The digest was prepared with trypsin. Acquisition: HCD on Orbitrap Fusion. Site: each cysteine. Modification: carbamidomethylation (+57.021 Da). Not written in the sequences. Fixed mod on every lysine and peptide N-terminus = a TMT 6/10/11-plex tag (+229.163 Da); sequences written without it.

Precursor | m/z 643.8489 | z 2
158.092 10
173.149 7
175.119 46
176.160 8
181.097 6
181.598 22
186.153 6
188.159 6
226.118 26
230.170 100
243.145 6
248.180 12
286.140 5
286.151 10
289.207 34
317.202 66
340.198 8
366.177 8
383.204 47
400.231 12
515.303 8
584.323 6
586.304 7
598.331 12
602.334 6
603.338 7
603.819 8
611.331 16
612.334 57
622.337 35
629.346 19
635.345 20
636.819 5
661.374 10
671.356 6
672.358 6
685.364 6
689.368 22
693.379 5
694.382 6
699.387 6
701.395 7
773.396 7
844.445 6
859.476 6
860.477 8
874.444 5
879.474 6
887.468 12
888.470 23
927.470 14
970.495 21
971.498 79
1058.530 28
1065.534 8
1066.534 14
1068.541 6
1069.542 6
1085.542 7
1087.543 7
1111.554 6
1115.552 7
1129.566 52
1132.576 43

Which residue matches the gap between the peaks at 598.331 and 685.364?
The gap is 87.033, which matches serine (S), residue mass 87.032.

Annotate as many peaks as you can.
y1 175.12; y3 400.23; y5 598.33; y6 685.36; y9 970.50; b1 317.20; b3 515.30; b4 602.33; b5 689.37; b7 887.47; y1-NH3 158.09; y2-NH3 286.15; y3-NH3 383.20; b4-H2O 584.32; b5-H2O 671.36; a1 289.21; a5 661.37; a7 859.48; PTS internal 286.14; tag ion 230.17

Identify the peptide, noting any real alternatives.
SPTSSPTPQR
Certainty: high

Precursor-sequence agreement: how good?
The m/z calculates to 643.8487, so the error is +0.3 ppm.

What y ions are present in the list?
y1, y3, y5, y6 and y9.